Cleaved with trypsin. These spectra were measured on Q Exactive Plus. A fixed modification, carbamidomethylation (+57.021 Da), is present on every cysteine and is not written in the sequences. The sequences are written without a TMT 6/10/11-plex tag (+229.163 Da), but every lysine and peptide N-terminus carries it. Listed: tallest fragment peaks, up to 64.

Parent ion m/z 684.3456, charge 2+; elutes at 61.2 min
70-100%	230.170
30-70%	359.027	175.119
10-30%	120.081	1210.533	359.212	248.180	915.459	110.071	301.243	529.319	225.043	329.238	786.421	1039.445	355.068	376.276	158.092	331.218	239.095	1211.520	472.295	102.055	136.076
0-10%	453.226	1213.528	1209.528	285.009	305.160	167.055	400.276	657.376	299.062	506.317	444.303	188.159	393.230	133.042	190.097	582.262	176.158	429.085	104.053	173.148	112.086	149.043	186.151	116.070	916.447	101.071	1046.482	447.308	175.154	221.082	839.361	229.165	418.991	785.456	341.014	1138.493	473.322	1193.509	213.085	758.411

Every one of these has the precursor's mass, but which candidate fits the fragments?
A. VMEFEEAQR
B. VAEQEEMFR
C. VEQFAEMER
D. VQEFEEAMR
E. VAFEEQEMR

Pick B, VAEQEEMFR.

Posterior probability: 0.99
Fragment assignments: 230.17: tag ion, 175.12: y1, 120.08: immonium F, 915.46: b6, 301.24: a1, 529.32: b3, 329.24: b1, 786.42: b5, 1039.45: y8, 158.09: y1-NH3, 102.06: immonium E, 453.23: y3, 305.16: y2-NH3, 400.28: b2, 657.38: b4, 582.26: y4, 104.05: immonium M, 112.09: immonium R-NH3, 101.07: immonium Q, 839.36: y6